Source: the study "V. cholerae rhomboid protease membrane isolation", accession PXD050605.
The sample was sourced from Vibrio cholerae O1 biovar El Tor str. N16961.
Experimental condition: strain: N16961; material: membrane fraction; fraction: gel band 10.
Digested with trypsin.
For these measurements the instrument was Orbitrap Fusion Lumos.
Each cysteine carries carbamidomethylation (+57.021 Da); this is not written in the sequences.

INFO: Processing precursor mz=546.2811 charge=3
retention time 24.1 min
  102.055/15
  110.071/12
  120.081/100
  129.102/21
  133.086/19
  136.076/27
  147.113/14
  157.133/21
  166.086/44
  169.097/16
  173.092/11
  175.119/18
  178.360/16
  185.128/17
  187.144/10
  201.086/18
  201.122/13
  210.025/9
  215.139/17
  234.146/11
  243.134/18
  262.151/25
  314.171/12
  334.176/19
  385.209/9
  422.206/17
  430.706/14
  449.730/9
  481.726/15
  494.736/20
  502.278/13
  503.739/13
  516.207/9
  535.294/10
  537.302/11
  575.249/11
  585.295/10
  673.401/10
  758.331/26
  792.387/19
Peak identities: 102.055 E immonium, 120.081 F immonium, 129.102 y1-H2O, 147.113 y1, 173.092 a2, 201.086 b2, 234.146 y2, 314.171 b3, 385.209 b4, 422.206 y4, 535.294 y5, 585.295 b6, 792.387 y7
Possible sequences:
* AELAEALFEQLGMSK (0.99)
Mods: none
Monoisotopic mass: 1635.8178 Da
Backbone bonds with an ion: 9 of 14
Protein: Integration host factor subunit alpha (ihfA, Q9KSN4)
Species: Vibrio cholerae
Residues whose order the peaks leave open: A1-E2, E5-A6, L7-F8, E9-Q10, G12-M13